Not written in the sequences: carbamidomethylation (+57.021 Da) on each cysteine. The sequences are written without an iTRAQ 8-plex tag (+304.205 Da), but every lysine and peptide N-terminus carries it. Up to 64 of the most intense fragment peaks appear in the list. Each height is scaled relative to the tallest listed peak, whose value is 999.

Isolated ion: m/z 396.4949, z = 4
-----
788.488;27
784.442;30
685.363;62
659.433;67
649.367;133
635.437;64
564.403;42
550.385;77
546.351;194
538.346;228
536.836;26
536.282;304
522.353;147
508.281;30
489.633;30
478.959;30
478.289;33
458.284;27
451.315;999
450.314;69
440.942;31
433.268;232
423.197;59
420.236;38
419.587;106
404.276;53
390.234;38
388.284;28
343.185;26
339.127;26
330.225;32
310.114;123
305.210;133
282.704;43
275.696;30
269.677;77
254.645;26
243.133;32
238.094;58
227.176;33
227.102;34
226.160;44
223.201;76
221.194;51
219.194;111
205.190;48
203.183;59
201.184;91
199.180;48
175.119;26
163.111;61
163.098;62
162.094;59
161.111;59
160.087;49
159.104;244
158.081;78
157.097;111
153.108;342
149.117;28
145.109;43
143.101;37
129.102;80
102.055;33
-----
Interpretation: QILEGSTVK
Probability correct: 99%
Mass error: -2.9 ppm
Explained intensity: 32%
Taxon: Phaeodactylum tricornutum
Neutral mass: 1581.950 Da
Order not shown by the fragments: G5-T7
Peaks accounted for: y1 at 451.315, y1++ at 226.160, y2 at 550.385, y2++ at 275.696, b1 at 433.268, b2 at 546.351, b3 at 659.433, b4 at 788.488, imm. E at 102.055, tag ion at 305.210

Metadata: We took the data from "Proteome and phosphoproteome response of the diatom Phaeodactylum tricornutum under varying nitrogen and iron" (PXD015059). The specimen is from Phaeodactylum tricornutum. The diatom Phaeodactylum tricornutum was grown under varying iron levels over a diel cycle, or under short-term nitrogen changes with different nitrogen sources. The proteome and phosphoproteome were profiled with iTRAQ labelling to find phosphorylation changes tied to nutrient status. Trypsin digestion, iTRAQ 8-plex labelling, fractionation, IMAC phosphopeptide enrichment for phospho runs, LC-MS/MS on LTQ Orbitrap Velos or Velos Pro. Recorded for this sample: material: cells. Protein cleavage by trypsin. The instrument used was LTQ Orbitrap Velos.